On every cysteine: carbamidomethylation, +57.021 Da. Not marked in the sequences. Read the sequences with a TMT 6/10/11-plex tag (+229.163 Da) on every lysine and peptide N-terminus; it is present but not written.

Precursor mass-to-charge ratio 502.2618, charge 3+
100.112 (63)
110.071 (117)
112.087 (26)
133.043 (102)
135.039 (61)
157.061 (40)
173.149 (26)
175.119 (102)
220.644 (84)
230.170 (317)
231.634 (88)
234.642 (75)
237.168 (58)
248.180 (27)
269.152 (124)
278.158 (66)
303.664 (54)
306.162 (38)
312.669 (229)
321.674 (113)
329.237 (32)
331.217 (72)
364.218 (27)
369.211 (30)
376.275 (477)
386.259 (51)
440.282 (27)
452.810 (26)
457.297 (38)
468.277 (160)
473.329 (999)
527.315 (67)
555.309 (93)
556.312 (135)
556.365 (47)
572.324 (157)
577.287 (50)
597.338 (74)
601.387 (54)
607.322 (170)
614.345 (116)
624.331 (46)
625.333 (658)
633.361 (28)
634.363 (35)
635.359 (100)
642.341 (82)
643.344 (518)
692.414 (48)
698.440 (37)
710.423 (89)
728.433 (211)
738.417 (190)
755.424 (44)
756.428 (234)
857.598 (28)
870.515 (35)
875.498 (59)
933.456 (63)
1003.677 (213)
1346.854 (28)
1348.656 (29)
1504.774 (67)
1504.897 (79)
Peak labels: 175.12 -> y1, 331.22 -> y2, 231.63 -> y3 2+, 577.29 -> y4, 933.46 -> y7, 329.24 -> b1, 386.26 -> b2, 457.30 -> b3, 572.32 -> b4, 1504.77 -> precursor, 112.09 -> R-NH3 immonium, 230.17 -> tag ion
Sequences that fit:
1. VGADLQDDMRR (90%)
Chemical formula: C58[13C]4H106N19[15N]O21S; Theoretical neutral mass: 1503.7667 Da; Bond coverage: 8 of 10; Protein's organism: Homo sapiens

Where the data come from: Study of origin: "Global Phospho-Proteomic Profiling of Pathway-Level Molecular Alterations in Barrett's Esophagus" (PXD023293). The sample was sourced from Homo sapiens. The sample: material: esophageal biopsy; multiplexed: Barrett's esophagus, paired adjacent normal and non-Barrett's control biopsies. enzyme=trypsin. Acquisition instrument: Q Exactive HF-X. Fragment m/z values are singly charged equivalents where a charge could be assigned, and as recorded otherwise.